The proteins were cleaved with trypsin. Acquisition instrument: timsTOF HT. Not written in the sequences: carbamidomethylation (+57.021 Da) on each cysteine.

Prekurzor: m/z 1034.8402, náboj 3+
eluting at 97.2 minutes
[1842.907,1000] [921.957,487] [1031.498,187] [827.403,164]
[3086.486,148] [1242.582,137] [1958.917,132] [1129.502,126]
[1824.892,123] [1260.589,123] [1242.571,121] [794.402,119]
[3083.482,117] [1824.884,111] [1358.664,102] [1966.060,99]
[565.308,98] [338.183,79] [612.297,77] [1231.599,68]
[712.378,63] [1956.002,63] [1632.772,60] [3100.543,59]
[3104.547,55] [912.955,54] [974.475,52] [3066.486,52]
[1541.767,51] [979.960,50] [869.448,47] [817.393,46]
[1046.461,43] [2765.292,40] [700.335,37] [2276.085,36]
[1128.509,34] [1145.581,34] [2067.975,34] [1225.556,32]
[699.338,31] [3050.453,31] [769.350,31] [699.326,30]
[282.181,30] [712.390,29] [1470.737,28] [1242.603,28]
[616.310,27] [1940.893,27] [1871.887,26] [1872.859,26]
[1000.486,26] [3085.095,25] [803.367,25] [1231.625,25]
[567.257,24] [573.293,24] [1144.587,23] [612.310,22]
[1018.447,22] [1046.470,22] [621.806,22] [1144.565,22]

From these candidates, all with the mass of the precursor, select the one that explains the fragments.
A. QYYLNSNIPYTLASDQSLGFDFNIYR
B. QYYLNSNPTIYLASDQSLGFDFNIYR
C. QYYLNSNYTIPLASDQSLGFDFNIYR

Choice C (QYYLNSNYTIPLASDQSLGFDFNIYR).

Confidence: 99%
Fragment annotation: 282.181 internal PLA, 338.183 y_2, 565.308 y_4, 612.297 internal PLASDQ, 616.310 y_10²⁺, 712.378 y_5, 769.350 b_6, 827.403 y_6, 912.955 y_16-H2O²⁺, 921.957 y_16²⁺, 974.475 y_7, 1031.498 y_8, 1046.461 b_8, 1129.502 b_9-H2O, 1144.587 y_9, 1231.599 y_10, 1242.582 b_10-H2O, 1260.589 b_10, 1470.737 b_12, 1541.767 b_13, 1632.772 y_14, 1824.892 y_16-H2O, 1842.907 y_16, 1871.887 b_16, 1940.893 b_17-H2O, 1956.002 y_17, 1958.917 b_17, 2276.085 b_20, 2765.292 b_24